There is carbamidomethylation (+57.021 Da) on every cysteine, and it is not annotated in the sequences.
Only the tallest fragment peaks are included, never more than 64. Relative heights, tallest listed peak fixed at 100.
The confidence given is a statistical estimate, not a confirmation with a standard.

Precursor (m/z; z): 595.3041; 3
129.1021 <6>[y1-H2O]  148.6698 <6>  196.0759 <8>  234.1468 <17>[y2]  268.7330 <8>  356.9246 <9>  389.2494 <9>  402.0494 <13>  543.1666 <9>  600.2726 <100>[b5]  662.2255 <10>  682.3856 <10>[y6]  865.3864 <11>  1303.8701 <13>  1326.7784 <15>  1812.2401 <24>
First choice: QREADIQNFTSFISK
Assignment confidence: 60%
Precursor neutral mass: 1782.890 Da

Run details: This sample is of Mus musculus origin. The sample: material: heart mitochondria; extract: digitonin, BN-PAGE gel slices. The proteins had been digested by trypsin. Acquisition was done on Q Exactive. Fragment m/z values are singly charged equivalents where a charge could be assigned, and as recorded otherwise.